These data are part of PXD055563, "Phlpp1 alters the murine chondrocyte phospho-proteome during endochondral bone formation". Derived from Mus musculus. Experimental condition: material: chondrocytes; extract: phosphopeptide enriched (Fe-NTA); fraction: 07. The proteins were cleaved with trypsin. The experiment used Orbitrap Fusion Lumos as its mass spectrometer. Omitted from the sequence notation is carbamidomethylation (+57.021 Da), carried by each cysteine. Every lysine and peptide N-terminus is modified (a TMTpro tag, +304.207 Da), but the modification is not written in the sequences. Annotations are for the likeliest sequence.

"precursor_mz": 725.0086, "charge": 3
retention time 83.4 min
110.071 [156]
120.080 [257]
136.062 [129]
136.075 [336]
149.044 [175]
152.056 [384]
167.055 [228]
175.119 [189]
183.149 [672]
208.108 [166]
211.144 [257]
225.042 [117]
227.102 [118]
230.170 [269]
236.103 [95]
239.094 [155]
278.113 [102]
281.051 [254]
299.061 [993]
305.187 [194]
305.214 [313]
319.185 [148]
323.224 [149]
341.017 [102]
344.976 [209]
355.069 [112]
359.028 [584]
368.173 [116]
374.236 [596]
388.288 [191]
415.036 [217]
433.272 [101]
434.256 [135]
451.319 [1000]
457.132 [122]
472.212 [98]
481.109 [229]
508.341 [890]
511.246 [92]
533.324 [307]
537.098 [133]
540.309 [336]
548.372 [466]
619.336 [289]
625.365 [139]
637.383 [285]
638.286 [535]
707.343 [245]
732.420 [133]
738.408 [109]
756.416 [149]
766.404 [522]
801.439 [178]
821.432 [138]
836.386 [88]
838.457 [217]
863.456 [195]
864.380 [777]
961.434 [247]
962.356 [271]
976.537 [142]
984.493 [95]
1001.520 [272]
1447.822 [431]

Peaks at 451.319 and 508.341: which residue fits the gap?
The interval measures 57.022 and matches glycine (G), residue mass 57.021.

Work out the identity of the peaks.
451.319,y1
508.341,y2
637.383,y3
838.457,y5
1001.520,y6
472.212,b1
962.356,b5
821.432,y5-NH3
984.493,y6-NH3
638.286,b3-H3PO4
864.380,b5-H3PO4
961.434,b6-H3PO4
136.075,imm(Y)
305.214,tag ion

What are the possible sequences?
S(+79.97)PS(+79.97)PEPIYNSEGK
Match probability: 99%

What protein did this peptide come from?
Splicing factor 1 (Sf1, Q64213), residues 80 to 92.